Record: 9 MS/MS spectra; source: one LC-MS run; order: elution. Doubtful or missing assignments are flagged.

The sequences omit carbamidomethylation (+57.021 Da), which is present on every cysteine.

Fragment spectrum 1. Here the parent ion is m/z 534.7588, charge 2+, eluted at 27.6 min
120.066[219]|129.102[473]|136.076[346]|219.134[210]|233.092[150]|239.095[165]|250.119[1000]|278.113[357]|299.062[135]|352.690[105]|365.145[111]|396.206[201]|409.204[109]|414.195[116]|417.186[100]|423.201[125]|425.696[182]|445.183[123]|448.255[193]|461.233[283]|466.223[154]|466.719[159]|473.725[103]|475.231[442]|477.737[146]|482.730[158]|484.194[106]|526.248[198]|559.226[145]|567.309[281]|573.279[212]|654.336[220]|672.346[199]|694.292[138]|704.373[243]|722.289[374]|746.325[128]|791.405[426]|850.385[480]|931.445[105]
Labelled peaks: 120.066 (y1), 136.076 (imm(Y)), 219.134 (y2), 250.119 (a2), 278.113 (b2), 352.690 (y6^2+), 365.145 (b3), 396.206 (y7^2+), 417.186 (b7-17^2+), 425.696 (b7^2+), 445.183 (YSHG internal), 448.255 (GYKV internal), 466.223 (b8-18^2+), 466.719 (b8-17^2+), 475.231 (b8^2+), 477.737 (y8^2+), 484.194 (b4-18), 526.248 (prec-17^2+), 559.226 (b5), 567.309 (y5), 694.292 (a6), 704.373 (y6), 722.289 (b6), 791.405 (y7), 850.385 (b7), 931.445 (b8-18)
Candidate: NYSHGYKVT (confident)
Mods: none
Formula: C48H69N13O15
Calculated mass: 1067.5036 Da
Stretches of unproven order: none

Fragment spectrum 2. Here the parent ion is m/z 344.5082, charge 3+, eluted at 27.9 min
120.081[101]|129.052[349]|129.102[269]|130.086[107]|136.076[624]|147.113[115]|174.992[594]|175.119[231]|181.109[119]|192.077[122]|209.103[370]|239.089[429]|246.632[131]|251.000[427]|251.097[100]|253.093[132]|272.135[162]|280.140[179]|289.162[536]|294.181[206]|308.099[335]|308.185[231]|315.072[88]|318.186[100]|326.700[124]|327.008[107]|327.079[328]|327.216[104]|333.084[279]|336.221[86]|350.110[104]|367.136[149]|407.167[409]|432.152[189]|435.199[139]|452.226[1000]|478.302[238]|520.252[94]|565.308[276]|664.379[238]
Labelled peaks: 136.076 (imm(Y)), 175.119 (y1), 272.135 (y2-17), 289.162 (y2), 350.110 (b3-17), 367.136 (b3), 435.199 (y3-17), 452.226 (y3), 565.308 (y4), 664.379 (y5)
Candidate: NDHVIYNR as its M+1 isotope (confident)
Mods: none
Formula: C44H67N15O14
Calculated mass: 1029.4992 Da
Stretches of unproven order: N1-H3

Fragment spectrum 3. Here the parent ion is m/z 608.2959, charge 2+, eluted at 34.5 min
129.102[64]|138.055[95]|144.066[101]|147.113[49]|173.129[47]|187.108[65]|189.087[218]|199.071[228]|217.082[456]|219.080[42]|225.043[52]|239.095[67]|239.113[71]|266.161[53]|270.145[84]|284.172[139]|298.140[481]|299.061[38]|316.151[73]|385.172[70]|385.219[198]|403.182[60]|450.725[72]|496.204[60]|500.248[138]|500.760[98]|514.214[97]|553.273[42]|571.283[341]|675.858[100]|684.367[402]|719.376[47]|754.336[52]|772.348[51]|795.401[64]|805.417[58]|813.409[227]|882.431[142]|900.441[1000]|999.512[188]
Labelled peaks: 129.102 (y1-18), 147.113 (y1), 187.108 (VS internal), 189.087 (a2), 199.071 (b2-18), 217.082 (b2), 239.113 (TH internal), 266.161 (y2-18), 284.172 (y2), 298.140 (b3-18), 316.151 (b3), 385.172 (b4-18), 385.219 (y3), 403.182 (b4), 450.725 (y8^2+), 500.248 (y4), 514.214 (b5-18), 553.273 (y5-18), 571.283 (y5), 684.367 (y6), 795.401 (y7-18), 813.409 (y7), 882.431 (y8-18), 900.441 (y8), 999.512 (y9)
Candidate: DTVSEIADTHK (confident)
Mods: none
Formula: C50H82N14O21
Calculated mass: 1214.5779 Da
Stretches of unproven order: D1-T2

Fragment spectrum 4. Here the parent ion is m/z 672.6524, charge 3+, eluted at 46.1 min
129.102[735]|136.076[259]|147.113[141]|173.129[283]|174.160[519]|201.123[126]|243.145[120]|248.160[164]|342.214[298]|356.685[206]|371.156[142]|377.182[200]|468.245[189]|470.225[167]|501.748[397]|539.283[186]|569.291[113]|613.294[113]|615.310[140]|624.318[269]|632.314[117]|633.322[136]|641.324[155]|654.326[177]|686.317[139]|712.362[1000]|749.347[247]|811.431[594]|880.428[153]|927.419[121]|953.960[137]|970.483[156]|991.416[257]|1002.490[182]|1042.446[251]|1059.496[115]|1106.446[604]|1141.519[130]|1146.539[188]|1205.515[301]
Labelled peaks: 129.102 (y1-18), 136.076 (imm(Y)), 147.113 (y1), 243.145 (b2), 248.160 (y2), 342.214 (b3), 356.685 (b7^2+), 371.156 (PSDA internal), 468.245 (y4), 470.225 (PSDAV internal), 539.283 (y5), 569.291 (PSDAVV internal), 641.324 (b6), 686.317 (y6), 712.362 (b7), 811.431 (b8), 927.419 (y8-64), 991.416 (y8), 1042.446 (y9-64), 1106.446 (y9), 1141.519 (y10-64), 1205.515 (y10)
Candidate: NKVPSDAVVDSW[Dioxidation]M[Oxidation]AGYTK (probable)
Mods: dioxidation on W12 and oxidation on M13
Formula: C87H134N22O31S
Calculated mass: 2014.9306 Da
Stretches of unproven order: N1-K2, P4-D6, S11-W12, G15-Y16

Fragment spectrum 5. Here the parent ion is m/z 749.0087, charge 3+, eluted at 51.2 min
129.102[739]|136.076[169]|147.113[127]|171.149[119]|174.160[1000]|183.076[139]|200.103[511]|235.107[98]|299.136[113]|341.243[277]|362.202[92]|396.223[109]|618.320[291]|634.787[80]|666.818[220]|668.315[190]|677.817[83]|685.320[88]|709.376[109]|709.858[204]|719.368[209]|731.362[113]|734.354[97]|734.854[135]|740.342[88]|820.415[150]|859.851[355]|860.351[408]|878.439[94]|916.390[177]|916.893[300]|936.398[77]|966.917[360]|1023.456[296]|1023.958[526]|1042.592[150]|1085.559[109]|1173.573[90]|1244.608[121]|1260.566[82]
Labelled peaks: 183.076 (b2-17), 200.103 (b2), 396.223 (b4-18), 618.320 (y6), 719.368 (y7), 820.415 (y8), 859.851 (y16^2+), 860.351 (y16^2+ isotope), 916.390 (y17^2+), 916.893 (y17^2+ isotope), 966.917 (y18^2+), 1023.456 (y19^2+), 1023.958 (y19^2+ isotope)
Candidate: AQITLGESEDETETTGSEIGR + a sodium ion in place of a proton (+21.982 Da) (site open) (possible)

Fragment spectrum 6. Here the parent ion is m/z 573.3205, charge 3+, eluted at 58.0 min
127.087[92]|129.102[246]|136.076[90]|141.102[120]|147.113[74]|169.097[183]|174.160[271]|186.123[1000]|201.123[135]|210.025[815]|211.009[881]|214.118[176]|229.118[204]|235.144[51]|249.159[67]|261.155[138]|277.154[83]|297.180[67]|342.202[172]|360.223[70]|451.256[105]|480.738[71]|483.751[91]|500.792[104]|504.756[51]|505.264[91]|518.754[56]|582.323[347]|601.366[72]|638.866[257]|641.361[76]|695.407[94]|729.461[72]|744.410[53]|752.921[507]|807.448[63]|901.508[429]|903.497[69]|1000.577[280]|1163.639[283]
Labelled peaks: 129.102 (y1-18), 136.076 (imm(Y)), 147.113 (y1), 186.123 (a2), 201.123 (N[Deamidated]L-28 internal), 214.118 (b2), 229.118 (N[Deamidated]L internal), 249.159 (IY-28 internal), 261.155 (y2), 277.154 (IY internal), 342.202 (N[Deamidated]LI internal), 360.223 (y3), 451.256 (y8^2+), 500.792 (y9^2+), 505.264 (N[Deamidated]LIY internal), 582.323 (y10^2+), 601.366 (y5), 638.866 (y11^2+), 695.407 (y12^2+), 729.461 (y6), 744.410 (y13-17^2+), 752.921 (y13^2+), 901.508 (y8), 1000.577 (y9), 1163.639 (y10)
Candidate: NVN[Deamidated]LIYVGDKLQVNK (confident)
Mods: deamidation on N3
Formula: C77H128N20O24
Calculated mass: 1716.9410 Da
Stretches of unproven order: N1-V2, G8-D9, L11-Q12

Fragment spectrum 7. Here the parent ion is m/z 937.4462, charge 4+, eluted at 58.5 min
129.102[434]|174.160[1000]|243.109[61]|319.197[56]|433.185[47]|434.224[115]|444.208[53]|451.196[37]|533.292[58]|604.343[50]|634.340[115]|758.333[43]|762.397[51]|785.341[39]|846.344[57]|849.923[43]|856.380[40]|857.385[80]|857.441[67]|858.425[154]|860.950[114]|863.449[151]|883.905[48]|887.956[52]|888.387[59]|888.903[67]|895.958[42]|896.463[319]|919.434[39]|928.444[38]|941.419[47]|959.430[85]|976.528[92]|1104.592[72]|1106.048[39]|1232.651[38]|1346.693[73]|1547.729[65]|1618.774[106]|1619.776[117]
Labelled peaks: 129.102 (y1-18), 319.197 (y3), 434.224 (y4), 444.208 (b5), 533.292 (y5), 634.340 (y6), 762.397 (y7), 846.344 (b9), 849.923 (y15-18^2+), 863.449 (y8), 941.419 (b10-18), 959.430 (b10), 976.528 (y9), 1104.592 (y10), 1232.651 (y11), 1346.693 (y12)
Candidate: VADSATDDAINQAQDAVTNQQNQNQQLTQTVDTAK as its M+2 isotope (probable)
Mods: none
Formula: C150H246N48O64
Calculated mass: 3743.7470 Da
Stretches of unproven order: V1-A5, T6-A9, N11-Q23, T33-K35

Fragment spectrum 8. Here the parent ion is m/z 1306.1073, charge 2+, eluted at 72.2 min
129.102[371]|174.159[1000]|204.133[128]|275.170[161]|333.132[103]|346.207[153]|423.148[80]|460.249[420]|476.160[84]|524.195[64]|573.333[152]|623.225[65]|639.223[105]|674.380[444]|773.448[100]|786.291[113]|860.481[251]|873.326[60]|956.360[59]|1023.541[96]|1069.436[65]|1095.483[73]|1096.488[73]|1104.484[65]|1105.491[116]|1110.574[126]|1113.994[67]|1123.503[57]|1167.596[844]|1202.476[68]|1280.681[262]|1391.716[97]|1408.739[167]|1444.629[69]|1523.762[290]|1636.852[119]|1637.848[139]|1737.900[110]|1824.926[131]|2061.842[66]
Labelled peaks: 129.102 (y1-18), 204.133 (y2), 275.170 (y3), 346.207 (y4), 423.148 (b4), 460.249 (y5), 524.195 (b5), 573.333 (y6), 639.223 (b6), 674.380 (y7), 773.448 (y8), 786.291 (b7), 860.481 (y9), 873.326 (b8), 956.360 (b9-18), 1023.541 (y10), 1069.436 (b10-18), 1110.574 (y11), 1167.596 (y12), 1202.476 (b11), 1280.681 (y13), 1391.716 (y14-17), 1408.739 (y14), 1523.762 (y15), 1636.852 (y16), 1637.848 (y16 isotope), 1737.900 (y17), 1824.926 (y18)
Candidate: YSGDTDFSTLDQIGSYSVTINAAGK as its M+1 isotope (probable)
Mods: none
Formula: C113H172N28O43
Calculated mass: 2609.2133 Da
Stretches of unproven order: Y1-D4, G24-K25

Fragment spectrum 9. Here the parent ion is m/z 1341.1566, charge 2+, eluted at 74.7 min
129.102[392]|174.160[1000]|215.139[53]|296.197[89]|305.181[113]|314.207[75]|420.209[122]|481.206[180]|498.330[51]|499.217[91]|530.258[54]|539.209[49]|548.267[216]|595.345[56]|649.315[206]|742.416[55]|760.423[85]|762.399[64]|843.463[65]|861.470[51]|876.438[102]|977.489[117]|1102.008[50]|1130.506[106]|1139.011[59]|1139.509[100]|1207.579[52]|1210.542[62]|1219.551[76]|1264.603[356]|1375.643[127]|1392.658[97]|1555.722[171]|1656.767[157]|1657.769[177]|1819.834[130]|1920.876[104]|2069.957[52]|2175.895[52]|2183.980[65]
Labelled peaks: 129.102 (y1-18), 215.139 (LT internal), 296.197 (b3-18), 305.181 (y3), 314.207 (b3), 420.209 (y4), 498.330 (b5), 530.258 (y6-18), 548.267 (y6), 595.345 (b6-18), 649.315 (y7), 742.416 (b7-18), 760.423 (b7), 762.399 (y8), 843.463 (b8-18), 861.470 (b8), 876.438 (y9), 977.489 (y10), 1207.579 (y12), 1264.603 (y13), 1375.643 (y14-17), 1392.658 (y14), 1555.722 (y15), 1656.767 (y16), 1657.769 (y16 isotope), 1819.834 (y17), 1920.876 (y18)
Candidate: VLTLADFTYTYQGTETNLTGADTGK as its M+1 isotope (confident)
Mods: none
Formula: C118H182N28O43
Calculated mass: 2679.2916 Da
Stretches of unproven order: V1-T3, L4-A5, D6-F7, T14-E15, G20-A21, T23-K25

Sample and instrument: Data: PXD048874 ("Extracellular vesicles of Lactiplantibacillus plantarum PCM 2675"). Sample details: organism: Lactiplantibacillus plantarum; strain: PCM 2675; material: extracellular vesicles; medium: MRS agar. Proteolytic enzyme: trypsin. Acquisition instrument: Q Exactive HF.